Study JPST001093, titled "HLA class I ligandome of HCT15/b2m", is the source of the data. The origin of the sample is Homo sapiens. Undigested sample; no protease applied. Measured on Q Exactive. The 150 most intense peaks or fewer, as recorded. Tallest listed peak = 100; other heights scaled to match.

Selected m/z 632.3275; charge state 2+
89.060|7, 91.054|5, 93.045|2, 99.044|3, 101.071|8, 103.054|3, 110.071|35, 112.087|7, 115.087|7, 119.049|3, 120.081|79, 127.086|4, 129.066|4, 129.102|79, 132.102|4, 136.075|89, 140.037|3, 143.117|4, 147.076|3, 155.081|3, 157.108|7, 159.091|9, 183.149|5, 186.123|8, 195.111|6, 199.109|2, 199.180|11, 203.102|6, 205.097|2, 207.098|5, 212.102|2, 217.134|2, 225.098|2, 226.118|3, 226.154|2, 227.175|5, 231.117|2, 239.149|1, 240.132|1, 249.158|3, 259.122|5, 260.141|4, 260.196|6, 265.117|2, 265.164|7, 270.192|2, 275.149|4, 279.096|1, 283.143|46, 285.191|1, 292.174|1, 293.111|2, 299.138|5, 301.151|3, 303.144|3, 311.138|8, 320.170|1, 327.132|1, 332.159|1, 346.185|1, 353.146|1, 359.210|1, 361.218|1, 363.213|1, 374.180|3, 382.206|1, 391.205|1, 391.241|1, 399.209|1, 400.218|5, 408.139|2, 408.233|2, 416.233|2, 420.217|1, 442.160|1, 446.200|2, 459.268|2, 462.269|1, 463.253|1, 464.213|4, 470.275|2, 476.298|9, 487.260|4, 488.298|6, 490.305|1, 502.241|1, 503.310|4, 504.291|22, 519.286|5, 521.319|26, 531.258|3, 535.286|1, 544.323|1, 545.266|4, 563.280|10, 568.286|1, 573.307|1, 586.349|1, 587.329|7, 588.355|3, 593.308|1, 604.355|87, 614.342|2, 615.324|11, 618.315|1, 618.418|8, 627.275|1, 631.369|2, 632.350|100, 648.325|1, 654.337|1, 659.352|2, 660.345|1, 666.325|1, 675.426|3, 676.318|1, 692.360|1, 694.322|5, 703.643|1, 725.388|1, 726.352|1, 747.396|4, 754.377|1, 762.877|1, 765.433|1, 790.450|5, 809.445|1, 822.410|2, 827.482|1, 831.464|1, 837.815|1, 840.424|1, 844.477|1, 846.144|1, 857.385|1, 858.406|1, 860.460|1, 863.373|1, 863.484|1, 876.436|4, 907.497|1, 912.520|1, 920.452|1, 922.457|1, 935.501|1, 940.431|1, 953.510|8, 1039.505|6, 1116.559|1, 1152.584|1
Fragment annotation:
mz,ion
120.081,immonium F
132.102,y1
136.075,immonium Y
260.196,y2
283.143,a2
285.191,GKV internal
301.151,DGK internal
311.138,b2
359.210,KVM internal
391.241,y3
400.218,DGKV internal
416.233,GKVM internal
442.160,YYD internal
464.213,YDGK internal
490.305,y4
675.426,y6
790.450,y7
935.501,y8-H2O
953.510,y8
Candidate sequences:
- FYYDGKVMKL | 98%
Modifications: none; Elemental formula: C61H90N12O15S; Monoisotopic mass: 1262.6369 Da; Precursor error: +2.8 ppm; Matched intensity: 28%; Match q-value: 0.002; Measured neutral mass: 1262.640 Da